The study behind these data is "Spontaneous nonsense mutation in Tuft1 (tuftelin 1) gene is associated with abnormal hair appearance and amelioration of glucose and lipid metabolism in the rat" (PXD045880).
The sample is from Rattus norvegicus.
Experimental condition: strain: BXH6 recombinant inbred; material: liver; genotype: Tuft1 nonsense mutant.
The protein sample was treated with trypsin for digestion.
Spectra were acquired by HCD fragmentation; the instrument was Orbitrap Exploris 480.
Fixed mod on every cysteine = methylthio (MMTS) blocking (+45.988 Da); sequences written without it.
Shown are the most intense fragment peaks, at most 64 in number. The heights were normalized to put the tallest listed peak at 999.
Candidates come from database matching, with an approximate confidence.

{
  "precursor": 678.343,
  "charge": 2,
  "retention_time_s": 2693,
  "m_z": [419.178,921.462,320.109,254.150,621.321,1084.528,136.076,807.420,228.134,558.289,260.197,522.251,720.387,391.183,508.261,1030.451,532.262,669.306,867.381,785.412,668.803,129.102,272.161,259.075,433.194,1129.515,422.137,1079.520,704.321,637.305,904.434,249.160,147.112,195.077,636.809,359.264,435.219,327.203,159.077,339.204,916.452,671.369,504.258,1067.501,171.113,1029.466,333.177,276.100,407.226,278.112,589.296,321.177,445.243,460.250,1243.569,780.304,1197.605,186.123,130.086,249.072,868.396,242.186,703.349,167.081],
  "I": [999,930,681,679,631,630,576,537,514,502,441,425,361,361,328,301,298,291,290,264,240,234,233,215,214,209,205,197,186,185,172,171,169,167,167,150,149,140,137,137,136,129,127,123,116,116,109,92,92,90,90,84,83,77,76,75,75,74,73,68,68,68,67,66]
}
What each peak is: 147.112 (y1 +K), 321.177 (y3 +SS), 522.251 (y5 +SN), 621.321 (y6 +V), 720.387 (y7 +V), 807.420 (y8 +S), 1084.528 (y10 +YN), 1197.605 (y11 +L), 159.077 (b2 +AS), 272.161 (b3 +L), 435.219 (b4 +Y), 921.462 (b9), 129.102 (y1-H2O), 130.086 (y1-NH3), 1067.501 (y10-NH3), 254.150 (b3-H2O), 904.434 (b9-NH3), 407.226 (a4), 136.076 (immonium Y)
Plausible peptides:
1. ASLYNSVVSNSSK [0.99]
PTMs: none
Chemical formula: C57H94N16O22
Matched intensity: 40%
Backbone bonds with an ion: 10 of 12
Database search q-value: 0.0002
Protein match: Flavin-containing monooxygenase 1 (Fmo1, P36365)
Protein's organism: Rattus norvegicus
Measured neutral mass: 1354.671 Da
Residues the ladder does not order: A1-S2
Likely also present: QM[+15.9949]YMNLPQGEK/2 at m/z 677.81, with 276.100 (b2), 333.177 (y3), 558.289 (y5), 671.369 (y6), 785.412 (y7), 916.452 (y8), 1079.520 (y9)